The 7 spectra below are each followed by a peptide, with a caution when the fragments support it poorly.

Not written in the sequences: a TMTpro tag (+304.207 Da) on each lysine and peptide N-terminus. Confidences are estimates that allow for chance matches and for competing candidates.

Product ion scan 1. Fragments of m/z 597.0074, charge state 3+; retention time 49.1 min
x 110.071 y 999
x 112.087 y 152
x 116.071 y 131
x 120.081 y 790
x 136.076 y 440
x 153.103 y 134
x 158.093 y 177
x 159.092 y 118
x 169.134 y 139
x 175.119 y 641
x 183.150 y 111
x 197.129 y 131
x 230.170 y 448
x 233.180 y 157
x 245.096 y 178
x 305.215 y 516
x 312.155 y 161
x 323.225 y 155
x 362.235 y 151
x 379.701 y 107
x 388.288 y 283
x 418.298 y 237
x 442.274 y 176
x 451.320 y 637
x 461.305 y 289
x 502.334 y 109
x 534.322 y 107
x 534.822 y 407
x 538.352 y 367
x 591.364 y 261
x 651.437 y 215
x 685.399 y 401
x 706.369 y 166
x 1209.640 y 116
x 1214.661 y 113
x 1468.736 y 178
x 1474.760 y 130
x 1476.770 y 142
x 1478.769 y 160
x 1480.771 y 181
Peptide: N[Deamidated]GKWMGIAFR
P(correct): 0.25
Not ruled out: DSQM[Oxidation]KSIISR (confidence 0.10)
The fragments do not clearly separate these candidates.
Fragment annotation (best match):
x 110.071 y 999 annotation unassigned
x 112.087 y 152 annotation imm R-17
x 116.071 y 131 annotation unassigned
x 120.081 y 790 annotation imm F
x 136.076 y 440 annotation unassigned
x 153.103 y 134 annotation unassigned
x 158.093 y 177 annotation y1-17
x 159.092 y 118 annotation imm W
x 169.134 y 139 annotation unassigned
x 175.119 y 641 annotation y1
x 183.150 y 111 annotation unassigned
x 197.129 y 131 annotation unassigned
x 230.170 y 448 annotation unassigned
x 233.180 y 157 annotation unassigned
x 245.096 y 178 annotation unassigned
x 305.215 y 516 annotation whole tag
x 312.155 y 161 annotation unassigned
x 323.225 y 155 annotation unassigned
x 362.235 y 151 annotation unassigned
x 379.701 y 107 annotation unassigned
x 388.288 y 283 annotation unassigned
x 418.298 y 237 annotation unassigned
x 442.274 y 176 annotation unassigned
x 451.320 y 637 annotation unassigned
x 461.305 y 289 annotation unassigned
x 502.334 y 109 annotation unassigned
x 534.322 y 107 annotation unassigned
x 534.822 y 407 annotation unassigned
x 538.352 y 367 annotation unassigned
x 591.364 y 261 annotation unassigned
x 651.437 y 215 annotation unassigned
x 685.399 y 401 annotation y9^2
x 706.369 y 166 annotation unassigned
x 1209.640 y 116 annotation b5-17
x 1214.661 y 113 annotation unassigned
x 1468.736 y 178 annotation unassigned
x 1474.760 y 130 annotation unassigned
x 1476.770 y 142 annotation unassigned
x 1478.769 y 160 annotation unassigned
x 1480.771 y 181 annotation unassigned

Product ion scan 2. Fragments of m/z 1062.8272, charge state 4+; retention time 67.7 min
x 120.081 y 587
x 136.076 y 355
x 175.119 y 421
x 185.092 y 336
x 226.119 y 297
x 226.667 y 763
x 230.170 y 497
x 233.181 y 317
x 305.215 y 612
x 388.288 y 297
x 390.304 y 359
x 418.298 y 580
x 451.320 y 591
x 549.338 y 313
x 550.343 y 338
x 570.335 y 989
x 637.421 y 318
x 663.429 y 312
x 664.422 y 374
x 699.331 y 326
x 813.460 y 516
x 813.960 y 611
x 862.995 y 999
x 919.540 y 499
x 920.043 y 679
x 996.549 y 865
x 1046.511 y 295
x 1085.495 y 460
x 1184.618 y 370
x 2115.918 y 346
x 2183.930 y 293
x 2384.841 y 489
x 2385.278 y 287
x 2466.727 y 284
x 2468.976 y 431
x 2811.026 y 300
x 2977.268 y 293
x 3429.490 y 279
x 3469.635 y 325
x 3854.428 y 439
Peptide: IKQGSPN[Deamidated]GYAVLLATQATPSGLGTEGMPTVEPGLQR
P(correct): 0.60
Not ruled out: n/a
Fragment annotation:
x 120.081 y 587 annotation unassigned
x 136.076 y 355 annotation imm Y
x 175.119 y 421 annotation y1
x 185.092 y 336 annotation unassigned
x 226.119 y 297 annotation unassigned
x 226.667 y 763 annotation unassigned
x 230.170 y 497 annotation unassigned
x 233.181 y 317 annotation unassigned
x 305.215 y 612 annotation whole tag
x 388.288 y 297 annotation unassigned
x 390.304 y 359 annotation a1
x 418.298 y 580 annotation b1
x 451.320 y 591 annotation unassigned
x 549.338 y 313 annotation unassigned
x 550.343 y 338 annotation unassigned
x 570.335 y 989 annotation y5
x 637.421 y 318 annotation unassigned
x 663.429 y 312 annotation unassigned
x 664.422 y 374 annotation unassigned
x 699.331 y 326 annotation unassigned
x 813.460 y 516 annotation b10^2
x 813.960 y 611 annotation b10^2 M+1
x 862.995 y 999 annotation b11^2
x 919.540 y 499 annotation b12^2
x 920.043 y 679 annotation b12^2 M+1
x 996.549 y 865 annotation y9
x 1046.511 y 295 annotation unassigned
x 1085.495 y 460 annotation unassigned
x 1184.618 y 370 annotation y11
x 2115.918 y 346 annotation unassigned
x 2183.930 y 293 annotation unassigned
x 2384.841 y 489 annotation unassigned
x 2385.278 y 287 annotation unassigned
x 2466.727 y 284 annotation unassigned
x 2468.976 y 431 annotation unassigned
x 2811.026 y 300 annotation unassigned
x 2977.268 y 293 annotation unassigned
x 3429.490 y 279 annotation unassigned
x 3469.635 y 325 annotation unassigned
x 3854.428 y 439 annotation unassigned

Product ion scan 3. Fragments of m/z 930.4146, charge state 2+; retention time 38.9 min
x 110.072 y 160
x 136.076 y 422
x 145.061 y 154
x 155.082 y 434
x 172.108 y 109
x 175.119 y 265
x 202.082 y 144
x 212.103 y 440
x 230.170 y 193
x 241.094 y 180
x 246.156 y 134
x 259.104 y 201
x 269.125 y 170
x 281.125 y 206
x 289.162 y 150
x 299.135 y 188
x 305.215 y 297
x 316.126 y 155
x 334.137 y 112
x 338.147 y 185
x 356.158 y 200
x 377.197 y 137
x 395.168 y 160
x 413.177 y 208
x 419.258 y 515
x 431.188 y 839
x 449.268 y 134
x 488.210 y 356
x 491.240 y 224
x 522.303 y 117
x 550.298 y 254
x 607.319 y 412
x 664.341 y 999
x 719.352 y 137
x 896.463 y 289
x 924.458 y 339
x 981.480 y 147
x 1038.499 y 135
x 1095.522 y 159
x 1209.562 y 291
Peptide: NMGGPYGGGNYGPGGSGG
P(correct): 0.99
Not ruled out: n/a
Mods: only the fixed ones
Calculated monoisotopic mass: 1858.8229 Da
Matched intensity: 77%
Peptide ends: one end was not made by the enzyme
Fragment annotation:
x 110.072 y 160 annotation unassigned
x 136.076 y 422 annotation imm Y
x 145.061 y 154 annotation int. GS
x 155.082 y 434 annotation int. GP
x 172.108 y 109 annotation unassigned
x 175.119 y 265 annotation unassigned
x 202.082 y 144 annotation y3-18
x 212.103 y 440 annotation int. GGP
x 230.170 y 193 annotation unassigned
x 241.094 y 180 annotation unassigned
x 246.156 y 134 annotation unassigned
x 259.104 y 201 annotation y4-18
x 269.125 y 170 annotation int. GPGG
x 281.125 y 206 annotation unassigned
x 289.162 y 150 annotation unassigned
x 299.135 y 188 annotation int. PGGS
x 305.215 y 297 annotation whole tag
x 316.126 y 155 annotation y5-18
x 334.137 y 112 annotation y5
x 338.147 y 185 annotation unassigned
x 356.158 y 200 annotation int. PGGSG
x 377.197 y 137 annotation unassigned
x 395.168 y 160 annotation unassigned
x 413.177 y 208 annotation y6-18
x 419.258 y 515 annotation b1
x 431.188 y 839 annotation y6
x 449.268 y 134 annotation unassigned
x 488.210 y 356 annotation y7
x 491.240 y 224 annotation unassigned
x 522.303 y 117 annotation a2
x 550.298 y 254 annotation b2
x 607.319 y 412 annotation b3
x 664.341 y 999 annotation b4
x 719.352 y 137 annotation unassigned
x 896.463 y 289 annotation a6
x 924.458 y 339 annotation b6
x 981.480 y 147 annotation b7
x 1038.499 y 135 annotation b8
x 1095.522 y 159 annotation b9
x 1209.562 y 291 annotation b10

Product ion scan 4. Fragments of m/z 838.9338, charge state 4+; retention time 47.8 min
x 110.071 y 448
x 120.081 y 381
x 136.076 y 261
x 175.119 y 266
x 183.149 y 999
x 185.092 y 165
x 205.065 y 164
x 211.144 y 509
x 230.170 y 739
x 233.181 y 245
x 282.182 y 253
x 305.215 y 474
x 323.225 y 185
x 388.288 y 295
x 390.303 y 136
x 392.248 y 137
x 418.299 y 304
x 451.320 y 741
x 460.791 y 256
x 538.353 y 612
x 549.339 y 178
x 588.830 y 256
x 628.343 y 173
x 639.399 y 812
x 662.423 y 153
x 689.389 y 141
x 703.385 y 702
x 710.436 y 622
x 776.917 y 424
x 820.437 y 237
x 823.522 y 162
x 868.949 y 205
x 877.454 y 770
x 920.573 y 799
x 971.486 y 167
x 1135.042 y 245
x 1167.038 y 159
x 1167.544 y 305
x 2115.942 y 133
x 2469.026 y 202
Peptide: SLSRPTTETQFSNMGM[Oxidation]EDVPLATSK selected as M+1
P(correct): 0.95
Not ruled out: n/a
Mods: oxidation on M16
Calculated monoisotopic mass: 3350.6983 Da
Matched intensity: 70%
Fragment annotation:
x 110.071 y 448 annotation unassigned
x 120.081 y 381 annotation imm F
x 136.076 y 261 annotation unassigned
x 175.119 y 266 annotation unassigned
x 183.149 y 999 annotation int. PL-28
x 185.092 y 165 annotation unassigned
x 205.065 y 164 annotation int. GM[Oxidation]
x 211.144 y 509 annotation int. PL
x 230.170 y 739 annotation unassigned
x 233.181 y 245 annotation unassigned
x 282.182 y 253 annotation int. PLA
x 305.215 y 474 annotation whole tag
x 323.225 y 185 annotation unassigned
x 388.288 y 295 annotation unassigned
x 390.303 y 136 annotation unassigned
x 392.248 y 137 annotation b1
x 418.299 y 304 annotation unassigned
x 451.320 y 741 annotation y1
x 460.791 y 256 annotation y6^2
x 538.353 y 612 annotation y2
x 549.339 y 178 annotation unassigned
x 588.830 y 256 annotation b8^2
x 628.343 y 173 annotation unassigned
x 639.399 y 812 annotation y3
x 662.423 y 153 annotation unassigned
x 689.389 y 141 annotation unassigned
x 703.385 y 702 annotation b10^2
x 710.436 y 622 annotation y4
x 776.917 y 424 annotation b11^2
x 820.437 y 237 annotation b12^2
x 823.522 y 162 annotation y5
x 868.949 y 205 annotation b13-17^2
x 877.454 y 770 annotation b13^2
x 920.573 y 799 annotation y6
x 971.486 y 167 annotation b15^2
x 1135.042 y 245 annotation unassigned
x 1167.038 y 159 annotation b18^2
x 1167.544 y 305 annotation b18^2 M+1
x 2115.942 y 133 annotation unassigned
x 2469.026 y 202 annotation unassigned

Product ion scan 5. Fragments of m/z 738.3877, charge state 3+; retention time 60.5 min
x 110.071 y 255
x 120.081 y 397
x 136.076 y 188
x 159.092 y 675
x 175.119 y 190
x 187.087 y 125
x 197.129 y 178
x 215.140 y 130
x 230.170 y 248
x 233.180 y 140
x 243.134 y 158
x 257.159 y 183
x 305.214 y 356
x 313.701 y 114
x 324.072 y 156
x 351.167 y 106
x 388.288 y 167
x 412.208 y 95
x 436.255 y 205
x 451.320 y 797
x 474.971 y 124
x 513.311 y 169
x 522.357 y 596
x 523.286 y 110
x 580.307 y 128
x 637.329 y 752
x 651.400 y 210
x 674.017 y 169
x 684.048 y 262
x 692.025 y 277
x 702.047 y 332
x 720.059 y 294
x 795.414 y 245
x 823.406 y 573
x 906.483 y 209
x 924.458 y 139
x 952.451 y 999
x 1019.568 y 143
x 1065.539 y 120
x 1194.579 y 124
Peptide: MSGGWELELN[Ammonia-loss]GTEAK
P(correct): 0.70
Not ruled out: n/a
Fragment annotation:
x 110.071 y 255 annotation unassigned
x 120.081 y 397 annotation unassigned
x 136.076 y 188 annotation unassigned
x 159.092 y 675 annotation imm W
x 175.119 y 190 annotation unassigned
x 187.087 y 125 annotation unassigned
x 197.129 y 178 annotation unassigned
x 215.140 y 130 annotation int. EL-28
x 230.170 y 248 annotation unassigned
x 233.180 y 140 annotation unassigned
x 243.134 y 158 annotation int. EL
x 257.159 y 183 annotation unassigned
x 305.214 y 356 annotation whole tag
x 313.701 y 114 annotation unassigned
x 324.072 y 156 annotation unassigned
x 351.167 y 106 annotation unassigned
x 388.288 y 167 annotation unassigned
x 412.208 y 95 annotation unassigned
x 436.255 y 205 annotation b1
x 451.320 y 797 annotation y1
x 474.971 y 124 annotation unassigned
x 513.311 y 169 annotation unassigned
x 522.357 y 596 annotation y2
x 523.286 y 110 annotation b2
x 580.307 y 128 annotation b3
x 637.329 y 752 annotation b4
x 651.400 y 210 annotation y3
x 674.017 y 169 annotation unassigned
x 684.048 y 262 annotation unassigned
x 692.025 y 277 annotation unassigned
x 702.047 y 332 annotation unassigned
x 720.059 y 294 annotation unassigned
x 795.414 y 245 annotation a5
x 823.406 y 573 annotation b5
x 906.483 y 209 annotation y6
x 924.458 y 139 annotation a6
x 952.451 y 999 annotation b6
x 1019.568 y 143 annotation y7
x 1065.539 y 120 annotation b7
x 1194.579 y 124 annotation b8

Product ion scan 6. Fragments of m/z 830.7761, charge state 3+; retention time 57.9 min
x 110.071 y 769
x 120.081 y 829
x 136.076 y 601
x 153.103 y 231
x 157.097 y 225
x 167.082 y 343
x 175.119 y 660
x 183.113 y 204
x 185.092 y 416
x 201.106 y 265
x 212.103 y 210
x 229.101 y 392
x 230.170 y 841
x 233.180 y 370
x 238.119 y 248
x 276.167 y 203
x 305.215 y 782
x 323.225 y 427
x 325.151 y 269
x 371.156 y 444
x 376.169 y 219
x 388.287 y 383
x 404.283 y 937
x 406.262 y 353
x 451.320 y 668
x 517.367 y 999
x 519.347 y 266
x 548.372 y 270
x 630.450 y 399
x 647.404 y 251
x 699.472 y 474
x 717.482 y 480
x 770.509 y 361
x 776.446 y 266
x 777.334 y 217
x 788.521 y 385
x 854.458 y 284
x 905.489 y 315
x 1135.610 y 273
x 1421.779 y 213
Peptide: TLQEEVMEAM[Oxidation]GIKETR selected as M+1
P(correct): 0.65
Not ruled out: TLQEEVM[Oxidation]EAMGIKETR selected as M+1 (confidence 0.25)
Same sequence; the site is what is uncertain.
Fragment annotation (best match):
x 110.071 y 769 annotation unassigned
x 120.081 y 829 annotation unassigned
x 136.076 y 601 annotation unassigned
x 153.103 y 231 annotation unassigned
x 157.097 y 225 annotation unassigned
x 167.082 y 343 annotation unassigned
x 175.119 y 660 annotation y1
x 183.113 y 204 annotation unassigned
x 185.092 y 416 annotation unassigned
x 201.106 y 265 annotation unassigned
x 212.103 y 210 annotation unassigned
x 229.101 y 392 annotation unassigned
x 230.170 y 841 annotation unassigned
x 233.180 y 370 annotation unassigned
x 238.119 y 248 annotation unassigned
x 276.167 y 203 annotation y2
x 305.215 y 782 annotation whole tag
x 323.225 y 427 annotation unassigned
x 325.151 y 269 annotation unassigned
x 371.156 y 444 annotation unassigned
x 376.169 y 219 annotation unassigned
x 388.287 y 383 annotation unassigned
x 404.283 y 937 annotation unassigned
x 406.262 y 353 annotation b1
x 451.320 y 668 annotation unassigned
x 517.367 y 999 annotation unassigned
x 519.347 y 266 annotation b2
x 548.372 y 270 annotation unassigned
x 630.450 y 399 annotation unassigned
x 647.404 y 251 annotation b3
x 699.472 y 474 annotation unassigned
x 717.482 y 480 annotation unassigned
x 770.509 y 361 annotation unassigned
x 776.446 y 266 annotation b4
x 777.334 y 217 annotation unassigned
x 788.521 y 385 annotation unassigned
x 854.458 y 284 annotation unassigned
x 905.489 y 315 annotation b5
x 1135.610 y 273 annotation unassigned
x 1421.779 y 213 annotation y10-64

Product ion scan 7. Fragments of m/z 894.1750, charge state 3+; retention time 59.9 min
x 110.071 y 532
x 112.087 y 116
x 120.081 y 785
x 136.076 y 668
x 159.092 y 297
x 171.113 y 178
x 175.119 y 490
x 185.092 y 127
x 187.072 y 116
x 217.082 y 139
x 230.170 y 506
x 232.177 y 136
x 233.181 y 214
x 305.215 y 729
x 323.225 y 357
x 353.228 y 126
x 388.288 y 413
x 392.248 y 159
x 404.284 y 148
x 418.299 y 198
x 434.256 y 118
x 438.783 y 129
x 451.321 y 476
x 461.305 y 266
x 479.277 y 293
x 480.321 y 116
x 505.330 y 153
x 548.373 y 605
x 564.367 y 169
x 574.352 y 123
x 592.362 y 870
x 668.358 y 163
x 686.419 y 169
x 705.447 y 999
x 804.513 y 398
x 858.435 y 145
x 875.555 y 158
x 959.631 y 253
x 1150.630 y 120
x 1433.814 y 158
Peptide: VGPQYQAVVPDFDPAKLAR selected as M+1
P(correct): 0.80
Not ruled out: n/a
Fragment annotation:
x 110.071 y 532 annotation unassigned
x 112.087 y 116 annotation imm R-17
x 120.081 y 785 annotation imm F
x 136.076 y 668 annotation imm Y
x 159.092 y 297 annotation unassigned
x 171.113 y 178 annotation unassigned
x 175.119 y 490 annotation y1
x 185.092 y 127 annotation unassigned
x 187.072 y 116 annotation unassigned
x 217.082 y 139 annotation unassigned
x 230.170 y 506 annotation unassigned
x 232.177 y 136 annotation unassigned
x 233.181 y 214 annotation unassigned
x 305.215 y 729 annotation whole tag
x 323.225 y 357 annotation unassigned
x 353.228 y 126 annotation unassigned
x 388.288 y 413 annotation unassigned
x 392.248 y 159 annotation unassigned
x 404.284 y 148 annotation b1
x 418.299 y 198 annotation unassigned
x 434.256 y 118 annotation unassigned
x 438.783 y 129 annotation unassigned
x 451.321 y 476 annotation unassigned
x 461.305 y 266 annotation b2
x 479.277 y 293 annotation unassigned
x 480.321 y 116 annotation y6^2
x 505.330 y 153 annotation unassigned
x 548.373 y 605 annotation unassigned
x 564.367 y 169 annotation unassigned
x 574.352 y 123 annotation unassigned
x 592.362 y 870 annotation unassigned
x 668.358 y 163 annotation unassigned
x 686.419 y 169 annotation b4
x 705.447 y 999 annotation unassigned
x 804.513 y 398 annotation unassigned
x 858.435 y 145 annotation unassigned
x 875.555 y 158 annotation unassigned
x 959.631 y 253 annotation y6
x 1150.630 y 120 annotation unassigned
x 1433.814 y 158 annotation y10

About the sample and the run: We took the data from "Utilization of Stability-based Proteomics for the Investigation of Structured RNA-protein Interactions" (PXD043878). organism=Homo sapiens. The sample: strain: LNCaP; material: nuclear lysate. The protein sample was treated with trypsin for digestion. The instrument in this experiment was Orbitrap Exploris 480; ions were fragmented by HCD.